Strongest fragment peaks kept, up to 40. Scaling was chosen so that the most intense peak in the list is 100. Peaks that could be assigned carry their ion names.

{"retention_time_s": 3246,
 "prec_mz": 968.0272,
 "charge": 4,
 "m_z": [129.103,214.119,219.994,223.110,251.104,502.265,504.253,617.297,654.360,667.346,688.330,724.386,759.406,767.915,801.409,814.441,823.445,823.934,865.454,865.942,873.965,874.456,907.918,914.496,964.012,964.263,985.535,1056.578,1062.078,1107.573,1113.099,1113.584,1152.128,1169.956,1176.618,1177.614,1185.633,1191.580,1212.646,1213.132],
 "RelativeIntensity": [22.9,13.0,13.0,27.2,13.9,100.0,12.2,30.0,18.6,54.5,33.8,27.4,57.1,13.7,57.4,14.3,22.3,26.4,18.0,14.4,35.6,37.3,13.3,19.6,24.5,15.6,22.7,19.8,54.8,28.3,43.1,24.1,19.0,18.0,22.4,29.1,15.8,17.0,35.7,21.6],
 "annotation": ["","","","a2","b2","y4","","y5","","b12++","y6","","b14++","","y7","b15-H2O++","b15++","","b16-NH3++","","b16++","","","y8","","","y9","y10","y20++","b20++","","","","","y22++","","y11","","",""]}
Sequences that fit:
1. SYIDKARELGEALAQTPEIQSIKAAEAAILADPETR: 90%
Molecular formula: C168H278N46O58 | Theoretical neutral mass: 3868.0218 Da | Precursor error: +14.9 ppm | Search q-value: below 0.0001 | Protein match: Control of competence regulator ComK, YlbF/YmcA (DEACI_0144, A0A8S0W1L7)

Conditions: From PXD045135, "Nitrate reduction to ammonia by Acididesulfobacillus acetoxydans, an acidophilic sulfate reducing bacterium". Sample from Acididesulfobacillus acetoxydans. Recorded for this sample: strain: DSM 29876; material: cells; medium: anoxic basal medium with glycerol and yeast extract; time: mid-exponential phase; treatment: sulfate as electron acceptor (20 mM sulfate). The protease used was trypsin. Measured on Orbitrap Exploris 480 (HCD).